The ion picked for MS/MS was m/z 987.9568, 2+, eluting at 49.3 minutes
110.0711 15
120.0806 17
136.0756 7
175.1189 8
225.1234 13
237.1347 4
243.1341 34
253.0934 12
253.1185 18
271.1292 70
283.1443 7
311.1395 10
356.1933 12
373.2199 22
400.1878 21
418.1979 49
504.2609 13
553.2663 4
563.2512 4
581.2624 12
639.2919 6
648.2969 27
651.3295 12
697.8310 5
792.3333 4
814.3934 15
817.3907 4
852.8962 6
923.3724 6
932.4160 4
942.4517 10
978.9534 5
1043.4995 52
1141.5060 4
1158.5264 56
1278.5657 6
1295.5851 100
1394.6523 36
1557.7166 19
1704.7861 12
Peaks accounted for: 110.0711 = imm. H, 120.0806 = imm. F, 136.0756 = imm. Y, 175.1189 = y1, 237.1347 = internal-VH, 243.1341 = a2, 253.0934 = internal-HD, 253.1185 = b2-H2O, 271.1292 = b2, 283.1443 = internal-FY-CO, 311.1395 = internal-FY, 356.1933 = y3-NH3, 373.2199 = y3, 400.1878 = b3-H2O, 418.1979 = b3, 504.2609 = y4, 553.2663 = a4, 563.2512 = b4-H2O, 581.2624 = b4, 639.2919 = y10-H2O 2+, 648.2969 = y10 2+, 651.3295 = y5, 697.8310 = y11 2+, 814.3934 = y6, 817.3907 = b6, 852.8962 = y13 2+, 932.4160 = b7, 942.4517 = y7, 978.9534 = precursor-H2O 2+, 1043.4995 = y8, 1141.5060 = y9-NH3, 1158.5264 = y9, 1278.5657 = y10-NH3, 1295.5851 = y10, 1394.6523 = y11, 1557.7166 = y12, 1704.7861 = y13
Peptide candidates:
1) [Acetyl]-EVFYVHDTQYFMPTR - fair

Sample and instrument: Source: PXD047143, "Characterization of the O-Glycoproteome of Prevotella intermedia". Organism(s): Prevotella intermedia ATCC 25611 = DSM 20706. Experimental condition: strain: ATCC 25611. Digestion of the proteins employed trypsin. Spectrometer: Orbitrap Fusion Lumos.